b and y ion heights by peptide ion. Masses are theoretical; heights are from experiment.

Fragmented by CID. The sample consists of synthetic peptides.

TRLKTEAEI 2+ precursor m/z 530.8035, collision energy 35
250.171 1 b4(2+)
258.156 17 b2
261.145 5 y2
300.695 2 b5(2+)
332.182 6 y3
365.216 8 b6(2+)
371.240 12 b3
400.735 15 b7(2+)
461.224 2 y4
465.256 100 b8(2+)
480.280 2 y8(2+)
499.335 51 b4
562.272 2 y5
600.383 9 b5
690.367 4 y6
729.425 38 b6
800.462 43 b7
803.451 8 y7
929.505 10 b8

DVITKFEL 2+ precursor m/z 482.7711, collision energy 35
215.103 42 b2
261.145 1 y2
279.168 1 b5(2+)
328.187 15 b3
352.703 1 b6(2+)
375.723 18 y6(2+)
408.213 4 y3
417.224 5 b7(2+)
425.258 1 y7(2+)
429.234 7 b4
536.308 8 y4
557.329 2 b5
637.356 49 y5
704.398 3 b6
750.440 100 y6
833.440 19 b7
849.508 1 y7

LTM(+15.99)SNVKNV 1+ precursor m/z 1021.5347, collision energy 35
360.224 21 y3
362.174 1 b3
449.206 4 b4
459.293 8 y4
563.249 32 b5
573.336 7 y5
660.367 21 y6
662.318 100 b6
790.413 29 b7
807.403 25 y7
904.456 80 b8
908.451 5 y8

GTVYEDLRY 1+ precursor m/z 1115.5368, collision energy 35
338.182 2 y2
421.208 1 b4
451.266 100 y3
550.251 1 b5
566.293 14 y4
665.278 3 b6
695.336 2 y5
778.362 4 b7
858.399 4 y6
934.463 47 b8
957.468 3 y7
1058.515 1 y8

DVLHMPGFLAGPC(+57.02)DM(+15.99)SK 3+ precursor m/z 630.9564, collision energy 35
191.094 1 y3(2+)
215.103 1 b2
233.126 2 b4(2+)
234.145 1 y2
328.187 1 b3
328.623 1 y5(2+)
347.173 1 b6(2+)
377.149 34 y6(2+)
381.180 2 y3
405.660 36 y7(2+)
441.178 32 y8(2+)
449.218 8 b8(2+)
465.246 2 b4
496.207 8 y4
497.720 6 y9(2+)
505.760 61 b9(2+)
541.279 99 b10(2+)
569.789 100 b11(2+)
571.254 5 y10(2+)
596.286 9 b5
599.765 4 y11(2+)
618.316 9 b12(2+)
648.292 1 y12(2+)
656.238 6 y5
698.331 4 b13(2+)
750.360 1 b7
753.291 64 y6
782.341 3 y14(2+)
810.312 82 y7
829.362 6 b15(2+)
838.883 4 y15(2+)
872.878 4 b16(2+)
881.349 25 y8
888.418 2 y16(2+)
897.429 12 b8
994.433 2 y9
1010.513 15 b9
1081.550 17 b10
1138.571 9 b11
1141.502 1 y10

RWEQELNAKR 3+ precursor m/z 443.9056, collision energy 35
152.111 1 y2(2+)
172.097 1 b2(2+)
175.119 11 y1
187.629 4 y3(2+)
236.619 6 b3(2+)
244.651 12 y4(2+)
300.648 2 b4(2+)
301.193 63 y5(2+)
303.214 10 y2
343.188 16 b2
365.169 6 b5(2+)
365.714 5 y6(2+)
374.251 33 y3
421.711 6 b6(2+)
472.230 37 b3
478.733 1 b7(2+)
488.294 100 y4
494.265 1 y8(2+)
514.251 3 b8(2+)
587.304 9 y9(2+)
600.289 32 b4
601.378 40 y5
729.331 84 b5
730.421 43 y6
842.416 9 b6
858.479 1 y7
956.458 2 b7
987.522 1 y8
1027.496 1 b8

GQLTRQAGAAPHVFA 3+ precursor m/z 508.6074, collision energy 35
186.087 12 b2
237.123 2 y2
237.129 2 y4(2+)
278.664 1 b5(2+)
285.655 1 y5(2+)
299.171 6 b3
321.174 2 y6(2+)
336.192 1 y3
342.693 3 b6(2+)
356.692 2 y7(2+)
378.212 18 b7(2+)
385.203 3 y8(2+)
400.219 1 b4
406.722 8 b8(2+)
420.722 3 y9(2+)
442.241 14 b9(2+)
473.251 7 y4
477.759 30 b10(2+)
484.751 4 y10(2+)
526.286 1 b11(2+)
556.320 2 b5
562.802 5 y11(2+)
570.303 26 y5
594.815 2 b12(2+)
613.325 49 y12(2+)
641.341 11 y6
644.349 8 b13(2+)
669.867 100 y13(2+)
684.379 2 b6
712.378 7 y7
717.884 8 b14(2+)
755.416 2 b7
769.399 21 y8
812.437 1 b8
840.436 2 y9
883.474 1 b9
954.512 1 b10
968.495 1 y10

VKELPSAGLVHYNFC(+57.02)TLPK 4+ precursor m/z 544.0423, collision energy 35
179.110 1 b3(2+)
179.128 1 y3(2+)
228.171 4 b2
229.652 1 y4(2+)
235.652 1 b4(2+)
244.166 6 y2
284.179 3 b5(2+)
309.668 1 y5(2+)
327.695 5 b6(2+)
357.213 5 b3
357.250 5 y3
363.213 10 b7(2+)
377.889 1 b11(3+)
383.202 4 y6(2+)
391.724 2 b8(2+)
432.243 1 b12(3+)
440.223 2 y7(2+)
448.266 5 b9(2+)
458.297 10 y4
464.576 9 y11(3+)
470.258 11 b13(3+)
470.297 11 b4
483.583 9 y12(3+)
497.800 2 b10(2+)
507.262 17 y13(3+)
519.280 4 b14(3+)
521.755 7 y8(2+)
566.330 1 b11(2+)
567.350 2 b5
568.624 13 y15(3+)
590.284 5 y9(2+)
606.307 1 b16(3+)
606.319 1 y16(3+)
618.328 8 y5
639.819 38 y10(2+)
654.382 7 b6
676.352 1 b18(3+)
692.031 5 y18(3+)
696.361 17 y11(2+)
704.883 7 b13(2+)
724.871 100 y12(2+)
725.419 100 b7
760.390 23 y13(2+)
765.396 4 y6
778.417 4 b14(2+)
782.441 3 b8
803.906 15 y14(2+)
852.432 3 y15(2+)
858.432 1 b15(2+)
879.439 3 y7
895.525 1 b9
973.496 1 y17(2+)
1042.503 2 y8
1179.562 1 y9

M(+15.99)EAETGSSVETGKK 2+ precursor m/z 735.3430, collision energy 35
277.085 36 b2
332.229 11 y3
348.122 27 b3
433.277 25 y4
446.740 11 y9(2+)
477.165 19 b4
562.320 26 y5
578.213 12 b5
597.304 30 y12(2+)
635.234 41 b6
661.388 12 y6
661.825 12 y13(2+)
662.290 18 b13(2+)
722.266 9 b7
748.420 12 y7
835.452 17 y8
892.473 100 y9
993.521 83 y10
1037.409 6 b10
1122.564 53 y11
1138.457 11 b11
1193.601 18 y12
1323.573 4 b13

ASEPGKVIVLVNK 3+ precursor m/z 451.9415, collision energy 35
131.081 1 y2(2+)
147.113 1 y1
159.076 7 b2
237.158 7 y4(2+)
261.156 4 y2
285.648 1 b6(2+)
286.692 19 y5(2+)
288.119 9 b3
335.182 4 b7(2+)
343.234 11 y6(2+)
360.224 41 y3
385.172 1 b4
391.724 43 b8(2+)
392.768 3 y7(2+)
441.258 28 b9(2+)
442.193 17 b5
456.816 1 y8(2+)
473.308 45 y4
485.326 2 y9(2+)
497.800 22 b10(2+)
533.853 100 y10(2+)
547.334 6 b11(2+)
570.288 4 b6
572.377 70 y5
598.374 67 y11(2+)
604.356 3 b12(2+)
641.890 19 y12(2+)
669.357 27 b7
685.461 6 y6
782.441 17 b8
784.529 1 y7
881.509 9 b9
994.593 1 b10
1093.662 1 b11